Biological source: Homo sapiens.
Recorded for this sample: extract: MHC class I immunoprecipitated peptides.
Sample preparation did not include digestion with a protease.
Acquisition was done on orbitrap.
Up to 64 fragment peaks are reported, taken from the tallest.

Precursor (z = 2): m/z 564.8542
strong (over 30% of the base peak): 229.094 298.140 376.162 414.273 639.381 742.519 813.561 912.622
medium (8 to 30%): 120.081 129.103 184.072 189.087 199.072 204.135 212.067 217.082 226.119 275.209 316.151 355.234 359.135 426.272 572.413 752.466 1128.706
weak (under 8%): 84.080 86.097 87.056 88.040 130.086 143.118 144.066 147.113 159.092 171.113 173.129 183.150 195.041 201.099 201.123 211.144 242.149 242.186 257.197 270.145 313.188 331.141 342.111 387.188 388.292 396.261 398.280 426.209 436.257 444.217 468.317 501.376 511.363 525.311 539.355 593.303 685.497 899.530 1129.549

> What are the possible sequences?
1) DTVAGLALIKK, 0.99

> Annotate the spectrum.
* 813.561 = y8+
* 742.519 = y7+
* 298.140 = b3-H2O+
* 912.622 = y9+
* 217.082 = b2+
* 1128.706 = prec+
* 189.087 = a2+
* 316.151 = b3+
* 199.072 = b2-H2O+
* 275.209 = y2+
* 572.413 = y5+
* 129.103 = y1-H2O+
* 355.234 = internal GLAL
* 86.097 = Imm-L/I
* 147.113 = y1+
* 388.292 = y3+
* 685.497 = y6+
* 171.113 = internal VA
* 501.376 = y4+
* 143.118 = internal VA-CO
* 84.080 = Imm-K-NH3
* 387.188 = b4+
* 88.040 = a1+
* 201.123 = internal TV
* 242.149 = internal AGL
* 313.188 = internal AGLA
* 173.129 = internal TV-CO
* 130.086 = y1-NH3+
* 242.186 = internal IK
* 257.197 = y2-H2O+
Probable second peptide in the scan: NNFIPQPIGK (2+), giving y2+ 204.135, b2+ 229.094, b3+ 376.162, y4+ 414.273, y6+ 639.381, y7+ 752.466, y8+ 899.530